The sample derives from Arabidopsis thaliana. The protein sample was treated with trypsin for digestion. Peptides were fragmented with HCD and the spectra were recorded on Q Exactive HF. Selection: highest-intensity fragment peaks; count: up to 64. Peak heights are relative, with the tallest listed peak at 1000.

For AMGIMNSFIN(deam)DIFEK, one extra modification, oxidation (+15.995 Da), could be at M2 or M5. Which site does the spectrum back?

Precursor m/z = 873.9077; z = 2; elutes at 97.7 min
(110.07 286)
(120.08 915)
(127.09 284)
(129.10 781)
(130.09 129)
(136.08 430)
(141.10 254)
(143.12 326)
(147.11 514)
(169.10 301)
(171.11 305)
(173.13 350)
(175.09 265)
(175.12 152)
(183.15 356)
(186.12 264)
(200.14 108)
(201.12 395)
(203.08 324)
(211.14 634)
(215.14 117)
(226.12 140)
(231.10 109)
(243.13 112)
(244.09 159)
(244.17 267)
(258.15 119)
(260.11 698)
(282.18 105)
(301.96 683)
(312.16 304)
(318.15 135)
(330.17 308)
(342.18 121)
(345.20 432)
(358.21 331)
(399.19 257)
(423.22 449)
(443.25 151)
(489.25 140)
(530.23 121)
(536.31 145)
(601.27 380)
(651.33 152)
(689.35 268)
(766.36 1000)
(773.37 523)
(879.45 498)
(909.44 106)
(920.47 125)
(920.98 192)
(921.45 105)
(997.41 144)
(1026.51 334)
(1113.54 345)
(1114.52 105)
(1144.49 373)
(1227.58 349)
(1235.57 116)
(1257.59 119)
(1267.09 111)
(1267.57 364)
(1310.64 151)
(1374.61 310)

Position of the modification: M5. Written out: AMGIM(ox)NSFIN(deam)DIFEK. A fit to b2 at 203.08, b3 at 260.11 and y11 at 1374.61 is obtained with M5 and not with M2.

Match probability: 99%
Fragment matches: 120.08 immonium F, 129.10 y1-H2O, 130.09 y1-NH3, 147.11 y1, 175.09 a2, 203.08 b2, 258.15 y2-H2O, 260.11 b3, 318.15 int. GIM(ox), 423.22 y3, 536.31 y4, 651.33 y5, 766.36 y6, 879.45 y7, 1026.51 y8, 1113.54 y9, 1227.58 y10, 1374.61 y11